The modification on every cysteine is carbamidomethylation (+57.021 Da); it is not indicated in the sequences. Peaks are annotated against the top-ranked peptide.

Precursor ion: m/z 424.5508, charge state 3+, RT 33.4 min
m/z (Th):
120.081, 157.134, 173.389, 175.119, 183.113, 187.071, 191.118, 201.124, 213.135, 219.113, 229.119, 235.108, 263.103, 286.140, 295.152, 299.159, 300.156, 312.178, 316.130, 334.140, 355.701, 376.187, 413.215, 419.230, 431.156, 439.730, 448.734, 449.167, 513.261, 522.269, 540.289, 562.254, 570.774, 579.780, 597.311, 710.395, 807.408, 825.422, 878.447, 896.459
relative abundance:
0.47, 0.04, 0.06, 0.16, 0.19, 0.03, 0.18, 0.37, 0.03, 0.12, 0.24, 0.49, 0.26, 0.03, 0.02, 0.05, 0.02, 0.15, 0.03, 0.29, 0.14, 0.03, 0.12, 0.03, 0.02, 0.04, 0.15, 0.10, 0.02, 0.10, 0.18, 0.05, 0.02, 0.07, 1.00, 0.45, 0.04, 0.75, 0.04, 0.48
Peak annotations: 597.311: y(5), 825.422: y(7), 235.108: internal-DF-CO, 896.459: y(8), 120.081: imm. F, 710.395: y(6), 201.124: a(2), 334.140: internal-DFA, 263.103: internal-DF, 229.119: b(2), 191.118: internal-FA-CO, 540.289: y(4), 175.119: y(1), 312.178: y(2), 448.734: y(8) 2+, 355.701: y(6) 2+, 413.215: y(7) 2+, 219.113: internal-FA, 522.269: y(9) 2+, 449.167: internal-DFAD, 579.780: y(10) 2+, 299.159: y(5) 2+, 562.254: b(5), 807.408: y(7)-H2O, 878.447: y(8)-H2O, 439.730: y(8)-H2O 2+, 286.140: internal-DLG, 213.135: y(3) 2+, 187.071: internal-AD, 376.187: b(3), 570.774: y(10)-H2O 2+, 513.261: y(9)-H2O 2+, 295.152: y(2)-NH3, 300.156: internal-ADL
ID: LDFADLGDLHR, confident, 99%
PTMs: none
Matched intensity: 95%
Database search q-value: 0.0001
Protein match: Chromosome-partitioning protein Spo0J (spo0C, A0A0D8FU15)
Protein's organism: Ferrimicrobium acidiphilum

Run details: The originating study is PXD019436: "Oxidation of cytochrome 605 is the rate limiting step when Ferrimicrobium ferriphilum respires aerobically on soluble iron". The sample material stems from Ferrimicrobium acidiphilum DSM 19497. Recorded for this sample: run type: fraction series; strain: DSM 19497; material: cells; fraction: basic reverse phase fraction 09. enzyme=trypsin. Acquisition details: instrument Orbitrap Fusion, fragmentation HCD.